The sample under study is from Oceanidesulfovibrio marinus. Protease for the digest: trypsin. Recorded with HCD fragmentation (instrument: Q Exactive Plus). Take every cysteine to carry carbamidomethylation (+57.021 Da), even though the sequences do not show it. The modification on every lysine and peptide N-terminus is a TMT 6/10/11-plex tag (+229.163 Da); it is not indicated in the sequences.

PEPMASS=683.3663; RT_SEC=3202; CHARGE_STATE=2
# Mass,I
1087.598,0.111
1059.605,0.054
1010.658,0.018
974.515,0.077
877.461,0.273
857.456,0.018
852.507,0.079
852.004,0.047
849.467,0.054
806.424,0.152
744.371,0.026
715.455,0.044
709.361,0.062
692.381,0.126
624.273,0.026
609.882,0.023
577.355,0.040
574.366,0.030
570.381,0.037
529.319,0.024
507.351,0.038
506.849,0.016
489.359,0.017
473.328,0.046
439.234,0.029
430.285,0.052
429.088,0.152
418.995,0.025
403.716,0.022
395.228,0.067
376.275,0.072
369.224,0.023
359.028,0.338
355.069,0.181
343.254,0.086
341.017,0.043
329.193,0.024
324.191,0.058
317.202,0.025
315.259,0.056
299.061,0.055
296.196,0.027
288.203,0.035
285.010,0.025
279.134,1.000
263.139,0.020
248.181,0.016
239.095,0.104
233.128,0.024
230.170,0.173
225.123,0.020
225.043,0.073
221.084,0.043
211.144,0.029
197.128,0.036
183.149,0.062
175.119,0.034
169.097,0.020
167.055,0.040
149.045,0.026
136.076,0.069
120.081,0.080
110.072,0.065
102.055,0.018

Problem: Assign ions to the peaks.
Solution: 279.13 y2; 317.20 b1; 430.29 b2; 577.36 b3; 692.38 b4; 806.42 b5; 877.46 b6; 974.52 b7; 1087.60 b8; 849.47 a6; 1059.61 a8; 169.10 int AP; 183.15 int PL-CO; 211.14 int PL; 120.08 imm. F; 136.08 imm. Y; 230.17 tag ion

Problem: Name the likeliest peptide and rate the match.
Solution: SLFDNAPLPY
Est. probability: 0.99
Lower-ranked matches: none

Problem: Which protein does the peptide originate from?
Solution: histidine kinase (E8L03_20330, A0ABX6NKB4), residues 294 to 303; the same sequence is also encoded elsewhere (other genes: 1).

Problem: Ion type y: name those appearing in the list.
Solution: y2.